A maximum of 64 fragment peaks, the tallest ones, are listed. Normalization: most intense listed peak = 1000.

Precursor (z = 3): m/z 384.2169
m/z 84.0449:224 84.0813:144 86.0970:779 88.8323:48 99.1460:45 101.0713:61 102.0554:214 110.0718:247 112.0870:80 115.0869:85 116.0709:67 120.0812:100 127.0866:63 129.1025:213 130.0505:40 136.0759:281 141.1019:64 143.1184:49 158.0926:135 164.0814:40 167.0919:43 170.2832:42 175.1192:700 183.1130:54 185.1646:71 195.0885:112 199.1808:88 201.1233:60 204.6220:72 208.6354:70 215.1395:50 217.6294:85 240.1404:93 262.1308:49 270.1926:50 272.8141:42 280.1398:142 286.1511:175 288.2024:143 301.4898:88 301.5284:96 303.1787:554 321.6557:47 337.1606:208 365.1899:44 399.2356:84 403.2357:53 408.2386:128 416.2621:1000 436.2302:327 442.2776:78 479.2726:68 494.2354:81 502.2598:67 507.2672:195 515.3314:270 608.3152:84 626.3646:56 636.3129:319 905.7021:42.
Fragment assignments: y1 +R (175.1192), y2 +Q (303.1787), y3 +L (416.2621), y3^2 (208.6354), y4 +V (515.3314), b3 +AAH (280.1398), b4 +G (337.1606), b5 +V (436.2302), b6 +A (507.2672), b7 +E (636.3129), y1-NH3 (158.0926), y2-NH3 (286.1511), y3-NH3 (399.2356), y5-H2O (626.3646), b3-H2O (262.1308), a2 (115.0869), a5 (408.2386), a6 (479.2726), a7 (608.3152), int(HG-CO) (167.0919), int(HG) (195.0885), immonium E-H2O (84.0449), immonium L/I (86.0970), immonium Q (101.0713), immonium E (102.0554), immonium H (110.0718), immonium R-NH3 (112.0870)
Top hit: AAHGVAEVLQR [99%]
Mods: none; Monoisotopic mass: 1149.6255 Da; Bond coverage: 8 of 10; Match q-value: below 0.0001; Measured neutral mass: 1149.629 Da

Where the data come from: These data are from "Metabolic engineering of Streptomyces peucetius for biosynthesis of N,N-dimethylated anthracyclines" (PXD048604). Sample species: Streptomyces peucetius subsp. caesius. Protein digestion was performed with trypsin. Instrument and fragmentation method: Q Exactive HF, HCD.